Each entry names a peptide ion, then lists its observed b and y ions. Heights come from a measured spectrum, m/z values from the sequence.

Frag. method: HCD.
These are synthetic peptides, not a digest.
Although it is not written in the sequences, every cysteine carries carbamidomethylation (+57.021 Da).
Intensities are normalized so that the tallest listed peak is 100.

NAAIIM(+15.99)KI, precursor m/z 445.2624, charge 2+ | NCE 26
(132.102, 8) y1
(186.087, 78) b2
(257.124, 50) b3
(260.197, 24) y2
(317.204, 9) y5²⁺
(370.208, 12) b4
(407.232, 39) y3
(483.293, 2) b5
(520.316, 70) y4
(630.328, 2) b6
(633.400, 64) y5
(704.438, 100) y6
(775.475, 10) y7

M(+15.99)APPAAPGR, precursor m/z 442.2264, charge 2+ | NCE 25
(219.080, 10) b2
(284.664, 4) y6²⁺
(316.133, 2) b3
(329.193, 2) y3
(333.190, 100) y7²⁺
(568.320, 10) y6
(665.373, 27) y7

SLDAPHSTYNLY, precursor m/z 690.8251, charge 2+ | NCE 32
(182.081, 54) y1
(201.123, 31) b2
(295.165, 27) y2
(316.150, 26) b3
(387.187, 6) b4
(405.193, 3) b8²⁺
(543.746, 5) b10²⁺
(600.288, 3) b11²⁺
(621.299, 14) b6
(708.331, 11) b7
(809.379, 12) b8
(897.410, 3) y7
(972.442, 29) b9
(994.463, 9) y8
(1065.500, 4) y9
(1086.485, 100) b10
(1180.527, 9) y10
(1199.569, 15) b11

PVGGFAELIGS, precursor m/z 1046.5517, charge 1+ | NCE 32
(197.128, 7) b2
(254.150, 10) b3
(311.171, 18) b4
(458.240, 37) b5
(529.277, 40) b6
(658.320, 57) b7
(771.404, 100) b8
(884.488, 31) b9
(941.509, 5) b10